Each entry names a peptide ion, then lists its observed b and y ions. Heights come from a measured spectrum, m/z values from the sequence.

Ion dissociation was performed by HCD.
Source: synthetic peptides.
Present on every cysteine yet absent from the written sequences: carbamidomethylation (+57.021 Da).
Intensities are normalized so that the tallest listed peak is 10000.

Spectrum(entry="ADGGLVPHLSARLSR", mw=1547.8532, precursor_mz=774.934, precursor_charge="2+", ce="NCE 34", Mz=[175.119,187.071,244.093,262.151,301.114,375.235,414.198,470.278,513.267,518.804,568.338,602.373,624.880,653.391,681.902,689.405,739.415,747.378,802.489,860.462,939.548,1036.601,1135.669,1374.749], abundance=[1500,200,200,300,2000,400,2000,400,300,7598,900,200,200,200,10000,500,200,100,500,100,300,2800,200,200], assignment=["y(1)","b(2)","b(3)","y(2)","b(4)","y(3)","b(5)","y(8) 2+","b(6)","y(9) 2+","y(10) 2+","y(5)","y(11) 2+","y(12) 2+","y(13) 2+","y(6)","y(14) 2+","b(8)","y(7)","b(9)","y(8)","y(9)","y(10)","b(14)"])

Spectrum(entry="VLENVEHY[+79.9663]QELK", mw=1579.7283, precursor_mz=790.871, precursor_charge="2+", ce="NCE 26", Mz=[147.113,213.160,260.197,342.202,389.239,456.245,620.274,661.277,684.795,741.337,760.328,821.415,897.387,1026.429,1125.498,1192.503,1239.541,1321.546,1368.583,1434.630], abundance=[3501,2400,5400,1000,600,1200,6099,3000,10000,4900,2700,1000,3701,4199,2100,1300,2100,6001,1801,3101], assignment=["y(1)","b(2)","y(2)","b(3)","y(3)","b(4)","y(9) 2+","b(10) 2+","y(10) 2+","y(11) 2+","y(5)","b(7)","y(6)","y(7)","y(8)","b(9)","y(9)","b(10)","y(10)","b(11)"])

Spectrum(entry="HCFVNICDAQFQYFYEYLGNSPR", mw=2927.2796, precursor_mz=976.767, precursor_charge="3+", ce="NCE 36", Mz=[175.119,272.172,298.097,329.642,359.204,386.184,445.165,473.247,523.713,530.268,544.234,559.231,643.352,658.277,696.795,771.361,806.416,842.356,931.391,935.458,1046.418,1098.521,1117.455,1228.527,1392.582,1408.653,1520.641,1536.712,1683.780], abundance=[2400,4600,5801,300,2600,2100,3701,1899,300,9199,5698,1000,4900,8599,1400,9702,8599,800,2200,7002,3501,10000,3401,1100,1400,6001,1100,2200,1300], assignment=["y(1)","y(2)","b(2)","b(5) 2+","y(3)","b(6) 2+","b(3)","y(4)","b(8) 2+","y(5)","b(4)","b(9) 2+","y(6)","b(5)","b(11) 2+","b(6)","y(7)","b(13) 2+","b(7)","y(8)","b(8)","y(9)","b(9)","b(19) 2+","b(11)","y(11)","b(12)","y(12)","y(13)"])

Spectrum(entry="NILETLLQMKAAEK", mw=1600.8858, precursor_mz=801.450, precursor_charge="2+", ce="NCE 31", Mz=[147.113,228.134,276.155,341.218,347.193,418.230,470.261,546.325,566.823,571.309,631.345,677.365,684.393,687.887,744.429,797.477,805.424,918.508,925.535,1031.592,1056.576,1132.639,1255.708,1261.682,1326.745,1374.766,1455.788], abundance=[1731,10000,1154,4231,1154,2115,1923,1731,961,1346,1538,2500,1154,6729,769,769,3655,5576,192,3076,385,5576,385,5190,385,5190,577], assignment=["y(1)","b(2)","y(2)","b(3)","y(3)","y(4)","b(4)","y(5)","y(10) 2+","b(5)","y(11) 2+","y(6)","b(6)","y(12) 2+","y(13) 2+","b(7)","y(7)","y(8)","b(8)","y(9)","b(9)","y(10)","b(11)","y(11)","b(12)","y(12)","b(13)"])

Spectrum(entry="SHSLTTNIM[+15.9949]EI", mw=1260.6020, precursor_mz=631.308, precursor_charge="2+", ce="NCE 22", Mz=[132.102,225.098,261.145,312.130,408.180,425.214,427.722,501.240,521.264,526.262,565.761,627.310,635.307,736.355,741.353,837.402,854.437,1001.472,1130.515], abundance=[700,700,3000,300,5601,700,2100,5498,1300,1400,7300,900,700,800,3301,600,10000,9600,2400], assignment=["y(1)","b(2)","y(2)","b(3)","y(3)","b(4)","b(8) 2+","b(9) 2+","y(4)","b(5)","b(10) 2+","b(6)","y(5)","y(6)","b(7)","y(7)","b(8)","b(9)","b(10)"])

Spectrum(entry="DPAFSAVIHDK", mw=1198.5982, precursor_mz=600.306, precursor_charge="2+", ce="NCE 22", Mz=[147.113,213.087,262.140,284.124,399.199,431.193,458.748,494.267,512.283,518.225,527.254,542.793,589.262,611.351,682.388,688.330,769.420,801.414,916.489,938.473,987.526,1053.500], abundance=[400,1700,1000,5200,1500,2800,300,1500,1300,1000,100,10000,600,1200,1500,900,6001,500,3101,500,1100,200], assignment=["y(1)","b(2)","y(2)","b(3)","y(3)","b(4)","y(8) 2+","y(9) 2+","y(4)","b(5)","b(10) 2+","y(10) 2+","b(6)","y(5)","y(6)","b(7)","y(7)","b(8)","y(8)","b(9)","y(9)","b(10)"])